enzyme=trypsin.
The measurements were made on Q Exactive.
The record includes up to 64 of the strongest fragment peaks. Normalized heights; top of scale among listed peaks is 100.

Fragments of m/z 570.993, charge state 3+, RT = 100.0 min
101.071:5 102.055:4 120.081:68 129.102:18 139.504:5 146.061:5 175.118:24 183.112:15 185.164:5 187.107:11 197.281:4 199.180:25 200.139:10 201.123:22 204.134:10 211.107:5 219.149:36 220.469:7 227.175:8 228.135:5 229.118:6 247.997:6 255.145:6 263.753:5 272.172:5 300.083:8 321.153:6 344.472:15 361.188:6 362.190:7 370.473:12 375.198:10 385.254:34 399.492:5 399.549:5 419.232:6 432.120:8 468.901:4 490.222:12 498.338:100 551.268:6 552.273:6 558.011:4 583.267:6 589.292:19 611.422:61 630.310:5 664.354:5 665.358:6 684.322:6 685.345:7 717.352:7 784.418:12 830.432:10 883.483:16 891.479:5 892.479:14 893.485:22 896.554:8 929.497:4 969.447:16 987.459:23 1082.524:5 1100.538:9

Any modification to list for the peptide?
None.

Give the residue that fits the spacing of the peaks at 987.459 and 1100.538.
Taking the difference yields 113.079, in agreement with leucine or isoleucine (L/I), residue mass 113.084.

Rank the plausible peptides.
EVEKDTIGDIIILPR
Assignment confidence: firm, 99%

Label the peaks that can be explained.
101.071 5 ?
102.055 4 a1
120.081 68 ?
129.102 18 ?
139.504 5 ?
146.061 5 ?
175.118 24 y1
183.112 15 ?
185.164 5 ?
187.107 11 ?
197.281 4 ?
199.180 25 internal II-CO
200.139 10 ?
201.123 22 a2
204.134 10 ?
211.107 5 b2-H2O
219.149 36 ?
220.469 7 ?
227.175 8 internal II
228.135 5 ?
229.118 6 b2
247.997 6 ?
255.145 6 y2-NH3
263.753 5 ?
272.172 5 y2
300.083 8 ?
321.153 6 ?
344.472 15 ?
361.188 6 ?
362.190 7 ?
370.473 12 ?
375.198 10 ?
385.254 34 y3
399.492 5 ?
399.549 5 ?
419.232 6 ?
432.120 8 ?
468.901 4 ?
490.222 12 ?
498.338 100 y4
551.268 6 ?
552.273 6 ?
558.011 4 ?
583.267 6 b5-H2O
589.292 19 ?
611.422 61 y5
630.310 5 ?
664.354 5 ?
665.358 6 ?
684.322 6 b6-H2O
685.345 7 ?
717.352 7 ?
784.418 12 ?
830.432 10 ?
883.483 16 ?
891.479 5 ?
892.479 14 ?
893.485 22 ?
896.554 8 y8
929.497 4 ?
969.447 16 b9-H2O
987.459 23 b9
1082.524 5 b10-H2O
1100.538 9 b10